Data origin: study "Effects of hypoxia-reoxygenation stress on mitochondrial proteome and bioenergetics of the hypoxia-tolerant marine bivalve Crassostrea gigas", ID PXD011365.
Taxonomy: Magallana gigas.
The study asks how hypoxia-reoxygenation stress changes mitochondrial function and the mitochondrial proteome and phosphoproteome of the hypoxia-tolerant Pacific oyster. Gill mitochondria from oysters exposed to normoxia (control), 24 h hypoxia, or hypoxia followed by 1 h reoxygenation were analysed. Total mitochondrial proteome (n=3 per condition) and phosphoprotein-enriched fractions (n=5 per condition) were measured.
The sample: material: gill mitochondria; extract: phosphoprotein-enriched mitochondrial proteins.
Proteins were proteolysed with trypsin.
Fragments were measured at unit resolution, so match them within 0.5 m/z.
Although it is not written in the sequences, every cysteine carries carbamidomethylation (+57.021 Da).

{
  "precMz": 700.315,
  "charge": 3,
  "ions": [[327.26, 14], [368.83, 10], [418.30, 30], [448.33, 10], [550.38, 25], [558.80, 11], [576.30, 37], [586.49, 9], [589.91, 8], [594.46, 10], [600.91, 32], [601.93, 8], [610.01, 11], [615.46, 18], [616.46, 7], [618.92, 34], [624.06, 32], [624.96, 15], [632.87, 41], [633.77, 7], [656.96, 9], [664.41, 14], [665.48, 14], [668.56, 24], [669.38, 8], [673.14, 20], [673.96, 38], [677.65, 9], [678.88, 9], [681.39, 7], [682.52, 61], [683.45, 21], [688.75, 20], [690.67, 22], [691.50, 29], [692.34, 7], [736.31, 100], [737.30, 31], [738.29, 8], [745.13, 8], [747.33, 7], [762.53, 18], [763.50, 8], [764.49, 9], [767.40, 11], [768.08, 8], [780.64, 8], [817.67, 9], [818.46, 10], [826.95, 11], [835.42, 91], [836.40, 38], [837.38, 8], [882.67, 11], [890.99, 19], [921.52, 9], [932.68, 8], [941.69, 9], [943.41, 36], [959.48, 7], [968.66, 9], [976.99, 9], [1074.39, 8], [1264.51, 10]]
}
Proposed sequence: EKNNNYSADDIVCQETAK
ID confidence: 99%
PTMs: only the fixed ones
Formula: C85H135N25O35S
Monoisotopic mass: 2097.9273 Da
Backbone bonds with an ion: 7 of 17
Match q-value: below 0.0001
From protein: Mitochondria-eating protein C-terminal domain-containing protein (A0A8W8KSA7)
Protein's organism: Magallana gigas
Stretches of unproven order: E1-A8, D9-I11, A17-K18
What each peak is:
448.33  y4
576.30  y5
736.31  y6
368.83  y6(2+)
835.42  y7
418.30  y7(2+)
589.91  y10(2+)
1264.51  b11
632.87  b11(2+)
682.52  b12(2+)
762.53  b13(2+)
890.99  b15(2+)
941.69  b16(2+)
624.06  b11-H2O(2+)
932.68  b16-H2O(2+)
921.52  y16(2+) or b8
737.30  y6 M+1
836.40  y7 M+1